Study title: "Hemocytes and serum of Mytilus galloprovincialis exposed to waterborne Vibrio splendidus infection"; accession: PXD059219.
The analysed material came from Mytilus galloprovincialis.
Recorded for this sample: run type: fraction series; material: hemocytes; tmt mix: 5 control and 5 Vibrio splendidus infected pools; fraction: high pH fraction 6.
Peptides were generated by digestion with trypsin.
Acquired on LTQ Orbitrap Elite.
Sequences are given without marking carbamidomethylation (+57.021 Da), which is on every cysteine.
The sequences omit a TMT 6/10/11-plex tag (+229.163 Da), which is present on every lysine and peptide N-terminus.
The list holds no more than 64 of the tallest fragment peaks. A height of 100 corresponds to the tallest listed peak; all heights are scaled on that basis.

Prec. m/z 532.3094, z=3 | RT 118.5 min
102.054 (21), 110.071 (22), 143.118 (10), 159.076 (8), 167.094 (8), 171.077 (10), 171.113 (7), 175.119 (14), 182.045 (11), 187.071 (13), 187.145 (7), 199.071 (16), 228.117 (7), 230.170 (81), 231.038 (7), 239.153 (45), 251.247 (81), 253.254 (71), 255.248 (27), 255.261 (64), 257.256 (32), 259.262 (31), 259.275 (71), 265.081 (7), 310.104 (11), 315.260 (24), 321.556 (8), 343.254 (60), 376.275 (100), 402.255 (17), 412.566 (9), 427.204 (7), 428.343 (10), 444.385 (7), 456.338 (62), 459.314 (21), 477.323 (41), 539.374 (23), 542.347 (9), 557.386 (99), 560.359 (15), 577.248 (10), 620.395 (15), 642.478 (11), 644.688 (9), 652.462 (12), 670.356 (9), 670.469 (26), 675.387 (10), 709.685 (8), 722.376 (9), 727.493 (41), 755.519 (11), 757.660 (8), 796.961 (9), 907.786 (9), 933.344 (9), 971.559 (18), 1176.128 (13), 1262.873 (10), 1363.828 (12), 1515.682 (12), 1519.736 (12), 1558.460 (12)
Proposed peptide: LITLGEDM(+15.99)TK, 99%
PTMs: oxidation on M8; Chemical formula: C64[13C]8H125N13[15N]2O22S; Precursor error: +0.6 ppm; Explained intensity: 45%; Backbone bonds with an ion: 8 of 9; Measured neutral mass: 1593.906 Da; Order not shown by the fragments: E6-D7
Explained peaks: y1 (376.275), y2 (477.323), b1 (343.254), b2 (456.338), b3 (557.386), b4 (670.469), b5 (727.493), b7 (971.559), y2-H2O (459.314), y3-CH4SO (560.359), y4-CH4SO (675.387), b3-H2O (539.374), b4-H2O (652.462), a1 (315.260), a2 (428.343), a4 (642.478), Imm-E (102.054), whole tag (230.170)